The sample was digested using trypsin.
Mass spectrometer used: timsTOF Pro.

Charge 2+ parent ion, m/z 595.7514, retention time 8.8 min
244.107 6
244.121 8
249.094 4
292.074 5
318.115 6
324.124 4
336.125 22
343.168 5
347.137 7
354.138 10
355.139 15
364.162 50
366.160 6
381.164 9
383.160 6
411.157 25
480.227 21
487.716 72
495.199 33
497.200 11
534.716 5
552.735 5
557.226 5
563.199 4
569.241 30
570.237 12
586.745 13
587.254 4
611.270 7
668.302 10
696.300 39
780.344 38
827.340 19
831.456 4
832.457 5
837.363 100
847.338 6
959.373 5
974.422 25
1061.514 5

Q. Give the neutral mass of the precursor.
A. That works out to 1189.488 Da: (m/z − 1.00728) × 2.

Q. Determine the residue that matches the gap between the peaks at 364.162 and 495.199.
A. The residue matching the gap of 131.037 is methionine (M), residue mass 131.040.

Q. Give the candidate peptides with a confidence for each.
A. SEHGWVMC(cam)GK (near certain, 99%)

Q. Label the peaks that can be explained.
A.
- 244.107: int GW
- 292.074: int MC(cam)
- 324.124: int EHG
- 336.125: b3-H2O
- 347.137: y3-NH3
- 354.138: b3
- 364.162: y3
- 381.164: int HGW
- 383.160: a4
- 411.157: b4
- 480.227: int HGWV
- 487.716: y8 2+
- 495.199: y4
- 586.745: prec-H2O 2+
- 668.302: a6
- 696.300: b6
- 780.344: y6
- 827.340: b7
- 837.363: y7
- 974.422: y8

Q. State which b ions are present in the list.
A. b3, b4, b6 and b7.